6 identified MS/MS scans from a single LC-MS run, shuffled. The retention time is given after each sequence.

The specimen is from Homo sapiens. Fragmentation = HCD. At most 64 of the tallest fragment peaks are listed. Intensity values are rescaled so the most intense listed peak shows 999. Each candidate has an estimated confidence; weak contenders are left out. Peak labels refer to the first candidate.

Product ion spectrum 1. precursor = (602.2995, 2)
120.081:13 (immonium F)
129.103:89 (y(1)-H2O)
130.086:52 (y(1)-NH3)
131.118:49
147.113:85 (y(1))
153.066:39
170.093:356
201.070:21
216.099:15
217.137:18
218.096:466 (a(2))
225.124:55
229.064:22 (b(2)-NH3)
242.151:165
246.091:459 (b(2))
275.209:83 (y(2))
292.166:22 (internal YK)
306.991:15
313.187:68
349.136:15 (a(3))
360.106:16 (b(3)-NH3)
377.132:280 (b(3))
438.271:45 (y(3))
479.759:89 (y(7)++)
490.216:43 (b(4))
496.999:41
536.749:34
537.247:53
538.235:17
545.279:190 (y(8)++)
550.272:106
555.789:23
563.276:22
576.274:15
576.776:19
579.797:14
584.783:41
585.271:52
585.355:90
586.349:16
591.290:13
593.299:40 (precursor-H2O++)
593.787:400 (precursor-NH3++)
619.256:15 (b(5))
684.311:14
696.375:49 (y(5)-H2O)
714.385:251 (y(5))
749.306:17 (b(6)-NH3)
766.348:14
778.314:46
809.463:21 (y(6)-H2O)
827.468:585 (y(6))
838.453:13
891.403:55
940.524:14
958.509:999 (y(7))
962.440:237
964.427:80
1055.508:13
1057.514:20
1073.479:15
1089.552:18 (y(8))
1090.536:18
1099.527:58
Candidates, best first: {"NMMLEFYKK": "99%"}
Elution time: 44.9 minutes

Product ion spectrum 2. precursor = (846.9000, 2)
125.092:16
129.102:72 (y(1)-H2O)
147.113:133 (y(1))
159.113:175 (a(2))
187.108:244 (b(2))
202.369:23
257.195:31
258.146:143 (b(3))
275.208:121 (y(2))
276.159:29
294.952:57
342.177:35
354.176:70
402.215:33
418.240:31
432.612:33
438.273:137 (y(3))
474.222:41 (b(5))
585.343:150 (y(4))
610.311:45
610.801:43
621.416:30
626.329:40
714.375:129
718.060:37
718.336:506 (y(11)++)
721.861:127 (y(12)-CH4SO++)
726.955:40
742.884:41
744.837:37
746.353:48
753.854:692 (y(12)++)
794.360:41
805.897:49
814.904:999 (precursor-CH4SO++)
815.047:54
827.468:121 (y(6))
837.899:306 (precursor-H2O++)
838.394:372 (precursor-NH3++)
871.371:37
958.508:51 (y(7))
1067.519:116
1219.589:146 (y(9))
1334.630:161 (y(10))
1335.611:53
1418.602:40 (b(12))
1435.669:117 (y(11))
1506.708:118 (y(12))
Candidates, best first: {"SVATDNM[Oxidation]MLEFYKK": "95%"}
Elution time: 43.4 minutes

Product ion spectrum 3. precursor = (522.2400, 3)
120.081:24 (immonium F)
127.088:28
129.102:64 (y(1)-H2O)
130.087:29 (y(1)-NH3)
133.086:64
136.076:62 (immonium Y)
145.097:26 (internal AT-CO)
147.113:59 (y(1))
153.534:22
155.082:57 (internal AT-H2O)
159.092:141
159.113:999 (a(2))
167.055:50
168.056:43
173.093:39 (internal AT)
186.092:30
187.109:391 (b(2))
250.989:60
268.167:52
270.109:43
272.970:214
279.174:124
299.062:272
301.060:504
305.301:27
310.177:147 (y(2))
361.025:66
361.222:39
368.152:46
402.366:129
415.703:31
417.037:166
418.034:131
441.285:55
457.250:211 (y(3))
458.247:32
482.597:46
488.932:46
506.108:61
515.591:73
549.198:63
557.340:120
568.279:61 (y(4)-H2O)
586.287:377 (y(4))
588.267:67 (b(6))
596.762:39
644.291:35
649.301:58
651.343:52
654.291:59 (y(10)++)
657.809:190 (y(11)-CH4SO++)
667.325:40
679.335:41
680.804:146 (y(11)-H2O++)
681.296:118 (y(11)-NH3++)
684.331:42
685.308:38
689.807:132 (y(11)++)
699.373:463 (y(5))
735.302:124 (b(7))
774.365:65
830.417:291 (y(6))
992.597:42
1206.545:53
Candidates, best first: {"SVATDNM[Oxidation]MLEFYK": "99%"}
Elution time: 47.7 minutes

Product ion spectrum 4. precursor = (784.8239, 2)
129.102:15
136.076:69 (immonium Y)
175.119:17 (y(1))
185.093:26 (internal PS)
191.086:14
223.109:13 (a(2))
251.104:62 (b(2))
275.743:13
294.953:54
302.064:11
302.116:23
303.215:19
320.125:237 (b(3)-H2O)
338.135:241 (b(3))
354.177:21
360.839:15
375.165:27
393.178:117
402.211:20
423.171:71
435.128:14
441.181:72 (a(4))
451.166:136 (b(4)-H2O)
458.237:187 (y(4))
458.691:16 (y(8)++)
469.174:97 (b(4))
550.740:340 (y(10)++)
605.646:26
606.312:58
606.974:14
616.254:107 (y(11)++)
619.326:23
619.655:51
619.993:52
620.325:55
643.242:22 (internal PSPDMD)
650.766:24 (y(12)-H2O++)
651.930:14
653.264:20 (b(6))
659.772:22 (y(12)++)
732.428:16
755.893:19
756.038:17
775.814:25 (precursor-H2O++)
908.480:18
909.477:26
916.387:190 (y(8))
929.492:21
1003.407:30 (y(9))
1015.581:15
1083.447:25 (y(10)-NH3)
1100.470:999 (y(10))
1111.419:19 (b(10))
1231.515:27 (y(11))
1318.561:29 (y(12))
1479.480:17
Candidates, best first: {"YSSMPSPDMDPADR": "99%"}
Elution time: 36.8 minutes

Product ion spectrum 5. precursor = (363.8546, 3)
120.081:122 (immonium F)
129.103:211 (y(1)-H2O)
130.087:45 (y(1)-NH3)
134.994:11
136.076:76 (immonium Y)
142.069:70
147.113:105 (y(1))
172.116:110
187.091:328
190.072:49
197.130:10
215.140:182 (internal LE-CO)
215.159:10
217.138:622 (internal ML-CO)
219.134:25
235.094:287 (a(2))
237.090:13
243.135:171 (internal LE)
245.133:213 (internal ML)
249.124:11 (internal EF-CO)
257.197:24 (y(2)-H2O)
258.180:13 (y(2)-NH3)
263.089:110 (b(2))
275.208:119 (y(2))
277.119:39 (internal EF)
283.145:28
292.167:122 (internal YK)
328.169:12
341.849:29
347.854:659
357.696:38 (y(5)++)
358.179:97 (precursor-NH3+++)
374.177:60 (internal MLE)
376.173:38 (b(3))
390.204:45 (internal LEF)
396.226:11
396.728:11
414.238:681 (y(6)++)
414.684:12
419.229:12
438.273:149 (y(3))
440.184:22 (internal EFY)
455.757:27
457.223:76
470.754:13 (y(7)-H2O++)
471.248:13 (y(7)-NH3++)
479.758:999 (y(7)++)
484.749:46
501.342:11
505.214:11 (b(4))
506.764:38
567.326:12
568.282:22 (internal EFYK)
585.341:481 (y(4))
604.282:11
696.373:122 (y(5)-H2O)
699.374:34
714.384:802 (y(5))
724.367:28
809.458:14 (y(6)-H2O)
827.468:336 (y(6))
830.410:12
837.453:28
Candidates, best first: {"MMLEFYKK": "99%"}
Elution time: 43.0 minutes

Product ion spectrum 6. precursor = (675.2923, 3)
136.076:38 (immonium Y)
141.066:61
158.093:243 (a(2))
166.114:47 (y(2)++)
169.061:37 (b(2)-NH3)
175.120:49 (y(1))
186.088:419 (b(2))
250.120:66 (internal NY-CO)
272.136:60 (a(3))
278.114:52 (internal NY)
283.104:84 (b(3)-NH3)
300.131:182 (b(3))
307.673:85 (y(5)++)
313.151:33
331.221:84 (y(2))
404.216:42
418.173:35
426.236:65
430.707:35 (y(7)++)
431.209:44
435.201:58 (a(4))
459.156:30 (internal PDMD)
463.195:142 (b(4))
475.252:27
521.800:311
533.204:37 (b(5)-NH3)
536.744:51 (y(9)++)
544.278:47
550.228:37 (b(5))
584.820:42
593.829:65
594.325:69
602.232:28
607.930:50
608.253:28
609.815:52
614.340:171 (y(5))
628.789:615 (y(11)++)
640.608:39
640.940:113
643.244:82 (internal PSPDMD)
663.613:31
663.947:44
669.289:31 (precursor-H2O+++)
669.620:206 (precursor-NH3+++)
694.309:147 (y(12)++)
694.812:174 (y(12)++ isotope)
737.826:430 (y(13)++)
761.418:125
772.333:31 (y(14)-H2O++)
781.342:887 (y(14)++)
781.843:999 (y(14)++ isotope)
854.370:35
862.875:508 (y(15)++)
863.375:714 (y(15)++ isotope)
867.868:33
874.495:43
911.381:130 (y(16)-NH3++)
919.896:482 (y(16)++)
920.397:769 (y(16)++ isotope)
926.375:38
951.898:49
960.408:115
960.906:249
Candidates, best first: {"NANYSSMPSPDMDPADRR": "99%"}
Elution time: 36.0 minutes